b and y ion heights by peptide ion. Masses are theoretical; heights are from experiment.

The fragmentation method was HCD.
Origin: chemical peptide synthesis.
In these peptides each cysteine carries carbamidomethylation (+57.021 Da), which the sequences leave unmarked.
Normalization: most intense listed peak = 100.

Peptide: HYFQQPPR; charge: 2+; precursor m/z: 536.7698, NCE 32
175.119	4	y1
272.172	2	y2
301.130	54	b2
369.224	21	y3
448.198	4	b3
497.283	8	y4
576.257	4	b4
625.342	18	y5
704.315	6	b5
772.410	100	y6
935.473	66	y7

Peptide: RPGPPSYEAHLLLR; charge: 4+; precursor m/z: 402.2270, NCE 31
175.119	7	y1
204.621	4	b4 2+
253.148	2	b5 2+
254.161	23	b2
288.203	5	y2
311.183	100	b3
326.219	8	y5 2+
361.737	6	y6 2+
401.287	11	y3
408.235	5	b4
426.259	4	y7 2+
507.790	6	y8 2+
514.371	17	y4
551.306	9	y9 2+
592.320	2	b6
599.833	8	y10 2+
651.430	14	y5
722.467	15	y6
851.510	10	y7
1014.573	5	y8
1101.605	6	y9

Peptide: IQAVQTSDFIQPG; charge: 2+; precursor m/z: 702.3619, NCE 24
173.092	100	y2
242.150	7	b2
301.151	6	y3
313.187	5	b3
412.255	4	b4
540.314	4	b5
641.362	2	b6
728.394	2	b7
843.421	6	b8
990.489	14	b9
1103.573	11	b10
1231.632	20	b11

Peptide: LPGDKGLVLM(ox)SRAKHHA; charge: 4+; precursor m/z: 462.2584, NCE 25
211.144	1	b2
227.114	3	y2
533.782	5	y9 2+
545.963	18	y15 3+
578.314	100	y16 3+
583.317	4	y10 2+
668.369	3	y12 2+